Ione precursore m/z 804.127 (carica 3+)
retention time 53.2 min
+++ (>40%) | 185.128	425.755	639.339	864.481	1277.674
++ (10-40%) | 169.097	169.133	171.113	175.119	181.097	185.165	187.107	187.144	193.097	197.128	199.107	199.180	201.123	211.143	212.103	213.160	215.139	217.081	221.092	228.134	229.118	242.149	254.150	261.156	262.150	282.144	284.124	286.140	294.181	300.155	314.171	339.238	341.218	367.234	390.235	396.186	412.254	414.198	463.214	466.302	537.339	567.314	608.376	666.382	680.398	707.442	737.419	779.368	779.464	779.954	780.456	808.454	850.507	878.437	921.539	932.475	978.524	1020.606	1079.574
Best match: VAEPIGLVAAVIPTTNPTSTAIFK
P(correct): 0.99
Close rivals: nothing close
PTMs: none | Chemical formula: C111H184N26O33 | Calculated mass: 2409.3519 Da | Bond coverage: 14 of 23 | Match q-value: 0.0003 | Precursor neutral mass: 2409.359 Da | Residues whose order the peaks leave open: V1-A2, P4-G6, P13-T14, P17-T18, S19-I22, F23-K24
Assigned peaks:
b2	171.113
int(VAA)	242.149
b3-H2O	282.144
int(PTS)	286.140
y2	294.181
b3	300.155
int(GLVA)	341.218
y3-NH3	390.235
int(PTTN)	414.198
b6	567.314
y12++	639.339
y6	666.382
b7	680.398
b8	779.464
b9	850.507
y8	864.481
b10	921.539
y9	978.524
b11	1020.606
y10	1079.574
y12	1277.674

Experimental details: Proteolytic enzyme: trypsin. The measurements used Q Exactive as the mass spectrometer and HCD for fragmentation.